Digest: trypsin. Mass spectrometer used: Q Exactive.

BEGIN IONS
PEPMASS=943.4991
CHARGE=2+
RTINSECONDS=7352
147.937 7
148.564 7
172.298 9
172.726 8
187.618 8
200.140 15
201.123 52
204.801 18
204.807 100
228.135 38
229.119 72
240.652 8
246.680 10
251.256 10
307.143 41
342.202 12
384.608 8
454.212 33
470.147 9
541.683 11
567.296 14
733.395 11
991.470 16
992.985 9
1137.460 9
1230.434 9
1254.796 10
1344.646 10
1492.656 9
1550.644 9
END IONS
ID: DLLNLNLVNYFIFC[+57.0215]K, probability 0.90
Molecular formula: C89H136N20O23S
Monoisotopic mass: 1884.9808 Da
Bonds covered: 6 of 14
Measured neutral mass: 1884.984 Da
Marked peaks:
307.143,y2
454.212,y3
567.296,y4
991.470,y7
229.119,b2
342.202,b3
201.123,a2
200.140,internal LN-28
228.135,internal LN